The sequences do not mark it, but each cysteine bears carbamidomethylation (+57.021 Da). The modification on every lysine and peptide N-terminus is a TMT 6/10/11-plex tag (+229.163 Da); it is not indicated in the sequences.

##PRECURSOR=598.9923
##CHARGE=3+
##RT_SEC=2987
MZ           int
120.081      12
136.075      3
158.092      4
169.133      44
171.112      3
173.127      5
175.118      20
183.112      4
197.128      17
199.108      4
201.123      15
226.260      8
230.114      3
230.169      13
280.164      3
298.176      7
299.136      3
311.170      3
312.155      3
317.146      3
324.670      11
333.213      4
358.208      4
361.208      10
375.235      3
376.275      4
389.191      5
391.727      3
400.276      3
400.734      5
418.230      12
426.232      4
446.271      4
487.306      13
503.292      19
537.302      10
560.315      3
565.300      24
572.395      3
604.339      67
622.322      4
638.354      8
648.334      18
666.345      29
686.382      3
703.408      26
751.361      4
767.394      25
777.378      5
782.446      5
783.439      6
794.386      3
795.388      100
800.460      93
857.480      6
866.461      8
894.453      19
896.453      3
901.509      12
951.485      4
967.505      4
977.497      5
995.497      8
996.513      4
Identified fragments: [(175.118, "y1"), (375.235, "y3"), (446.271, "y4"), (503.292, "y5"), (604.339, "y6"), (703.408, "y7"), (800.460, "y8"), (400.734, "y8^2+"), (901.509, "y9"), (361.208, "b1"), (418.230, "b2"), (565.300, "b3"), (666.345, "b4"), (795.388, "b5"), (894.453, "b6"), (995.497, "b7"), (158.092, "y1-NH3"), (358.208, "y3-NH3"), (686.382, "y7-NH3"), (782.446, "y8-H2O"), (783.439, "y8-NH3"), (391.727, "y8-H2O^2+"), (648.334, "b4-H2O"), (777.378, "b5-H2O"), (977.497, "b7-H2O"), (333.213, "a1"), (537.302, "a3"), (638.354, "a4"), (767.394, "a5"), (866.461, "a6"), (967.505, "a7"), (169.133, "int. PV-CO"), (171.112, "int. TP-CO"), (173.127, "int. VT-CO"), (183.112, "int. VT-H2O"), (197.128, "int. PV"), (199.108, "int. TP"), (201.123, "int. VT"), (230.114, "int. TGA"), (280.164, "int. VTP-H2O"), (298.176, "int. VTP"), (317.146, "int. TGAS"), (426.232, "int. PVTGA"), (120.081, "immonium F"), (230.169, "whole tag")]
Peptide candidates:
1. MGFTEVTPVTGASLR (high)
Mods: only the fixed ones | Chemical formula: C76[13C]4H132N19[15N]O24S | Intensity explained: 89% | Bond coverage: 13 of 14 | Protein match: Double-stranded RNA-specific adenosine deaminase (ADAR, P55265) | Position in protein: 802-816 | Organism: Homo sapiens | Neutral mass: 1793.955 Da | Order not shown by the fragments: S13-L14

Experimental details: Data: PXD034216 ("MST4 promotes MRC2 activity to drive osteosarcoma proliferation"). The sample analysed here came from Homo sapiens. The sample: strain: SaOS-2; material: osteosarcoma cells; tmt mix: MST4 overexpression and empty vector control, three replicates each. The peptides come from proteins digested with trypsin. Acquisition: HCD on Orbitrap Fusion.